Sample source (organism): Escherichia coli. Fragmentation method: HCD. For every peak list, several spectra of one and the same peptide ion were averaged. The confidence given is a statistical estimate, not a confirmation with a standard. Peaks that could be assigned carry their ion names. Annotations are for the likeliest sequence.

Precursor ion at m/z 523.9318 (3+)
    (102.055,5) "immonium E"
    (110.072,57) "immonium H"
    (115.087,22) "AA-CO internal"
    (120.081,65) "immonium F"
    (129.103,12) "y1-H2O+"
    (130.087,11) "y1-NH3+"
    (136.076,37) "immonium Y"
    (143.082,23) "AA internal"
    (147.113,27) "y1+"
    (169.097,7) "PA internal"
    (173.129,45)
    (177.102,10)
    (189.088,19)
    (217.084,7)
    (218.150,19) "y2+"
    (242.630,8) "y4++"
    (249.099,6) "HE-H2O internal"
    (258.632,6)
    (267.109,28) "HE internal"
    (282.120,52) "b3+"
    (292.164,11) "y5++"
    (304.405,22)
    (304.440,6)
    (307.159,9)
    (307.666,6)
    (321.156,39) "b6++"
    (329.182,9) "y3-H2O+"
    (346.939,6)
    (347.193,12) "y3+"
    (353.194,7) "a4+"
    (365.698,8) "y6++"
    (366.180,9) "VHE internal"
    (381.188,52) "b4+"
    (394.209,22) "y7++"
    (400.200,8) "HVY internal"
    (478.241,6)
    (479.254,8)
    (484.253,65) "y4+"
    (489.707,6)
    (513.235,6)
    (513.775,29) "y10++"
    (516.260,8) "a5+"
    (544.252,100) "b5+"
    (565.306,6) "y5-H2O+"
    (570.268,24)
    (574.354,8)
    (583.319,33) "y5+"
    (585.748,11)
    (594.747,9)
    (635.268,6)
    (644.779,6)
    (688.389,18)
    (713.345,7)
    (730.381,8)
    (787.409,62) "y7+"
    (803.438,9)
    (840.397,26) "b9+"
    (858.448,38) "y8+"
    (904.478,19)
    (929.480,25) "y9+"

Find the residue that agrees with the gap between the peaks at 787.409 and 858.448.
The observed gap, 71.039, agrees with the residue mass of alanine (A), 71.037.

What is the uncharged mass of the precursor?
1568.774 Da, found by subtracting 1.00728 from the m/z and multiplying the difference by 3.

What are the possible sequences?
SGHVYPAAGFVHEAK - very strong

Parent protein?
NAD-dependent protein deacylase (cobB, P75960), residues 216 to 230.

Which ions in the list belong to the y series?
y1, y2, y3, y4, y5, y6, y7, y8, y9 and y10.

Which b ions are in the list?
b3, b4, b5, b6 and b9.